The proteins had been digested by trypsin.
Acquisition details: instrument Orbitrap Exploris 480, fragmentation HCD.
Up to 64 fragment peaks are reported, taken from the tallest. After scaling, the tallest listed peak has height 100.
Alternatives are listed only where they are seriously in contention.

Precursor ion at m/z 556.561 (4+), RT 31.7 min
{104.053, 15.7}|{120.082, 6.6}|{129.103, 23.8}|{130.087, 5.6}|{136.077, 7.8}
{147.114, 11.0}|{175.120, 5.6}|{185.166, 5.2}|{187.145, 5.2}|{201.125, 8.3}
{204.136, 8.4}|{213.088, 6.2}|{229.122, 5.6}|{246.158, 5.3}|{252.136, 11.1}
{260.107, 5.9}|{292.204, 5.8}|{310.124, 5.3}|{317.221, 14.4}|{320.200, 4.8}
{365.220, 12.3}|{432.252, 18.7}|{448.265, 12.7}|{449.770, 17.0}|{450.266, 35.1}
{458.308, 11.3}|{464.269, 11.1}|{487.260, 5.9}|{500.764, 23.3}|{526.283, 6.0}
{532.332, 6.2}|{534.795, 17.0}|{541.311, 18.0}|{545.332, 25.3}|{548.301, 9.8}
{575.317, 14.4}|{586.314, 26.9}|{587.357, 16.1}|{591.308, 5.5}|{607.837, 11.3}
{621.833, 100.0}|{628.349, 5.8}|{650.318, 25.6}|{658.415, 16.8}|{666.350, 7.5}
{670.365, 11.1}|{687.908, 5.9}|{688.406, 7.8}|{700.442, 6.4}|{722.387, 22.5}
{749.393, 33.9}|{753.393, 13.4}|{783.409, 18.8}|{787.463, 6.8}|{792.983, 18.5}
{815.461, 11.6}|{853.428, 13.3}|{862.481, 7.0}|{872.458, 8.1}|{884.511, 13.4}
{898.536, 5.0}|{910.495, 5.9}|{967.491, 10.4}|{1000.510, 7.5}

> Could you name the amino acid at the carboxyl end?
K = lysine.

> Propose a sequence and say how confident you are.
- KLEMVLERGDAPPEIIDLGK: high, 99%

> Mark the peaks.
[(147.114, "y1"), (204.136, "y2"), (317.221, "y3"), (432.252, "y4"), (545.332, "y5"), (658.415, "y6"), (787.463, "y7"), (884.511, "y8"), (586.314, "b10(2+)"), (621.833, "b11(2+)"), (670.365, "b12(2+)"), (783.409, "b14(2+)"), (129.103, "y1-H2O"), (130.087, "y1-NH3"), (575.317, "y11-H2O(2+)"), (104.053, "imm(M)")]
Likely interfering peptide: RSPLSPDVDLEVLAR (3+), giving y1 175.120, y2 246.158, y4 458.308, b5 541.311, y5 587.357, y6 700.442, b7 753.393, b9 967.491